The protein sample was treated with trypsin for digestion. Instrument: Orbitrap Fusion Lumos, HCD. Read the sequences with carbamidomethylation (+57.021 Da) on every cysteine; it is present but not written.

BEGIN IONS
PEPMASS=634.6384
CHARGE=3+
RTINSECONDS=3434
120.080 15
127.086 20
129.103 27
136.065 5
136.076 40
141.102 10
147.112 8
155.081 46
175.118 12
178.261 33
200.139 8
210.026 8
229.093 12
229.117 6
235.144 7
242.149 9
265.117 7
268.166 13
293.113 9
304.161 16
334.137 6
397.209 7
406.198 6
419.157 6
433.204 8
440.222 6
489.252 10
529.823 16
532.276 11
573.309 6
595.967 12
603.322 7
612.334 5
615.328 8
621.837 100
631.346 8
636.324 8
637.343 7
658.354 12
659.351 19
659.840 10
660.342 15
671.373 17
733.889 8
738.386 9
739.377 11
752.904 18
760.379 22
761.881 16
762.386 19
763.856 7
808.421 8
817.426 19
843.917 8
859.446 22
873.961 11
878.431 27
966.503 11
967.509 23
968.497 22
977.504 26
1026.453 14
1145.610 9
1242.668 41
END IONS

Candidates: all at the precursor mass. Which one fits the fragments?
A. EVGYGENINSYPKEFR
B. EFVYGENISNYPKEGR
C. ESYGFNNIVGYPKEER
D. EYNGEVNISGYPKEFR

Chosen: C (ESYGFNNIVGYPKEER).

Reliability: secure, 99%
Peak labels:
- 120.080: immonium F
- 136.076: immonium Y
- 175.118: y1
- 304.161: y2
- 419.157: b4-H2O
- 433.204: y3
- 489.252: y8++
- 658.354: y5
- 659.840: y11++
- 660.342: y11++ isotope
- 761.881: y13++
- 762.386: y13++ isotope
- 878.431: y7
- 977.504: y8
Likely interfering peptide: GPLEYVPSAKVEVVEER, charge 3, m/z 634.34; its peaks: b2 155.081, b3 268.166, b4 397.209, y6 760.379, y7 859.446, y10 1145.610, y11 1242.668